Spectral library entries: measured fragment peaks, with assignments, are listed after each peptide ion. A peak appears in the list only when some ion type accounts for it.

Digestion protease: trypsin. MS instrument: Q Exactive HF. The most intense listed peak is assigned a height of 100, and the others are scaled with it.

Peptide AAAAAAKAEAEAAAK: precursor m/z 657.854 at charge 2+
129.102:100.0 <y1-H2O>
130.086:22.1 <y1-NH3>
143.081:47.3 <b2>
147.113:27.5 <y1>
200.139:12.1 <y2-H2O>
201.124:8.5 <y2-NH3>
214.118:71.8 <b3>
218.149:26.1 <y2>
257.159:16.7 <a4>
272.125:8.4 <int. AEA>
285.155:55.4 <b4>
289.187:10.5 <y3>
328.198:12.7 <a5>
343.162:6.6 <int. AEAA>
356.191:32.0 <b5>
360.225:13.0 <y4>
399.234:9.1 <a6>
427.231:7.8 <b6>
471.250:6.5 <y5-H2O>
489.271:5.9 <y5>
542.290:6.5 <y6-H2O>
560.303:9.9 <y6>
626.356:7.3 <b8>
671.336:13.0 <y7-H2O>
689.342:11.8 <y7>
742.371:14.7 <y8-H2O>
755.404:6.0 <b9>
760.382:33.2 <y8>
888.479:18.9 <y9>
955.476:8.2 <b11>
959.511:17.7 <y10>
1030.548:9.9 <y11>
ID confidence: 99%

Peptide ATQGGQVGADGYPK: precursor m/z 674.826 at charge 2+
129.066:9.2 <int. GA>
129.102:75.6 <y1-H2O>
130.086:14.0 <y1-NH3>
136.075:24.0 <immonium Y>
145.097:14.0 <a2>
147.113:20.5 <y1>
155.081:26.2 <b2-H2O>
173.091:13.2 <b2>
186.087:23.6 <int. QG>
226.154:28.8 <y2-H2O>
243.108:23.5 <int. QGG>
244.165:100.0 <y2>
283.141:11.3 <b3-H2O>
464.251:21.4 <y4>
579.278:9.6 <y5>
707.330:34.3 <y7>
806.401:22.4 <y8>
991.487:15.2 <y10>
1048.491:21.2 <y11>
ID confidence: 99%

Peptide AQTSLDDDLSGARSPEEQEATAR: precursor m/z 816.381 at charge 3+
155.082:14.0 <int. AT-H2O>
161.092:15.0 <int. TS-CO>
171.076:17.1 <int. TS-H2O>
172.109:8.1 <a2>
173.092:16.5 <int. AT>
173.128:12.4 <int. SL-CO>
175.119:53.7 <y1>
183.076:71.1 <b2-NH3>
189.087:7.8 <int. TS>
200.103:100.0 <b2>
201.087:13.1 <int. EA>
201.124:19.6 <int. SL>
212.103:13.1 <int. QT-H2O>
230.115:10.3 <int. QT>
246.157:9.0 <y2>
283.140:13.3 <b3-H2O>
284.124:14.7 <b3-NH3>
301.152:20.0 <b3>
314.135:9.3 <int. SPE>
330.181:9.7 <y3-NH3>
370.172:9.0 <b4-H2O>
418.245:31.6 <y4>
675.338:25.5 <y6>
701.333:11.2 <y13²⁺>
744.862:13.5 <y14²⁺>
801.394:39.8 <y15²⁺>
804.391:11.4 <y7>
858.905:32.5 <y16²⁺>
916.424:22.2 <y17²⁺>
973.935:39.5 <y18²⁺>
1030.477:58.0 <y9>
1073.990:22.3 <y20²⁺>
1117.506:19.0 <y10>
1124.530:36.1 <y21²⁺>
ID confidence: 99%

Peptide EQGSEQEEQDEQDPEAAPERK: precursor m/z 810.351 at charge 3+
129.102:8.9 <y1-H2O>
199.072:17.2 <int. SE-H2O>
199.108:11.2 <int. PE-CO>
213.086:5.9 <int. DP>
217.082:7.9 <int. SE>
227.066:6.9 <int. DE-H2O>
227.103:16.4 <int. PE>
240.098:60.9 <b2-H2O>
241.079:15.4 <b2-NH3>
244.093:13.4 <int. QD>
245.076:6.1 <int. DE>
256.092:8.7 <int. GSE-H2O>
258.108:26.0 <b2>
274.104:4.6 <int. GSE>
297.119:11.5 <b3-H2O>
298.139:9.5 <int. PEA>
303.214:11.2 <y2>
355.124:12.8 <int. EQD-H2O>
369.141:7.3 <int. EQE-H2O>
373.135:9.2 <int. EQD>
384.148:10.0 <b4-H2O>
387.150:7.4 <int. EQE>
402.162:4.7 <b4>
449.243:11.0 <y8²⁺>
512.282:5.4 <y4-NH3>
513.193:5.9 <b5-H2O>
529.309:58.4 <y4>
531.207:4.9 <b5>
600.346:27.0 <y5>
671.382:38.7 <y6>
788.305:4.5 <b7>
800.428:11.4 <y7>
879.475:4.7 <y8-H2O>
897.477:100.0 <y8>
1012.503:11.8 <y9>
1140.554:6.0 <y10>
1384.622:4.2 <y12>
ID confidence: 99%